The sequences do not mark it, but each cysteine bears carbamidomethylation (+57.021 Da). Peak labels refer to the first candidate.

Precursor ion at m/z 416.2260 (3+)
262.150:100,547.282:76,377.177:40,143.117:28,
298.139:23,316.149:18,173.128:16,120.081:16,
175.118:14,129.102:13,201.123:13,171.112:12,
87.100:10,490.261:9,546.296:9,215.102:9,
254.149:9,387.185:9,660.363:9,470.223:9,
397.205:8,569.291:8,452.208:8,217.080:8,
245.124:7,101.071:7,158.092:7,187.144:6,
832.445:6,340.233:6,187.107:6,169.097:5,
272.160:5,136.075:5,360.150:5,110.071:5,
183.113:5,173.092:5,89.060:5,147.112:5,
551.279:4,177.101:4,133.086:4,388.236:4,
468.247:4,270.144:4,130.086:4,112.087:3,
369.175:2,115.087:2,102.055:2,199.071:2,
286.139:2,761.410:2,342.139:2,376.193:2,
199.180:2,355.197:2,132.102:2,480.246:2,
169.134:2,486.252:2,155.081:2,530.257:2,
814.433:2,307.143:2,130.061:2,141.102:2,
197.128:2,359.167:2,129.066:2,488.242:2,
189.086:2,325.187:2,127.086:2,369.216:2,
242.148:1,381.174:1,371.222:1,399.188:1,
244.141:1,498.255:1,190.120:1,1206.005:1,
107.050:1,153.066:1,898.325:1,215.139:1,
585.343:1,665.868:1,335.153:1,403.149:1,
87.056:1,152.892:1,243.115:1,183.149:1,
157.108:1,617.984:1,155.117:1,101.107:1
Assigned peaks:
mz,ion
262.15,y2
547.28,y5
377.18,y3
143.12,internal VA-CO
298.14,b3-H2O
316.15,b3
173.13,internal TV-CO
175.12,y1
201.12,internal TV
171.11,internal VA
490.26,y4
215.10,b2
254.15,internal TVA-H2O
387.19,internal DTVA
660.36,y6
397.21,b4-H2O
569.29,b6-H2O
217.08,internal DT
245.12,y2-NH3
158.09,y1-NH3
187.14,internal TI-CO
832.45,y8
187.11,a2
272.16,internal TVA
360.15,y3-NH3
183.11,internal TV-H2O
173.09,internal AT
468.25,b5-H2O
112.09,immonium R-NH3
199.07,internal DT-H2O
286.14,internal GIN[Deamidated]
761.41,y7
486.25,b5
155.08,internal AT-H2O
530.26,y5-NH3
814.43,y8-H2O
197.13,internal TI-H2O
359.17,y3-H2O
189.09,internal DT-CO
244.14,y2-H2O
215.14,internal TI
157.11,y1-H2O
Interpretation: VDTVATIGIN[Deamidated]SR [confident, 99%]
Mods: deamidation on N10; Calculated monoisotopic mass: 1245.6565 Da; Error: -0.2 ppm; Intensity explained: 72%; Backbone bonds with an ion: 10 of 11

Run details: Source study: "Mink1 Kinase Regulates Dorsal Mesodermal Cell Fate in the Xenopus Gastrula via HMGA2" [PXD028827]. The sample derives from Xenopus tropicalis. Recorded for this sample: material: whole embryo lysate, soluble fraction; genotype: mink1 crispant; treatment: Cas9 with mink1 sgRNA injection; time: stage 10. Source instrument: LTQ Orbitrap Elite.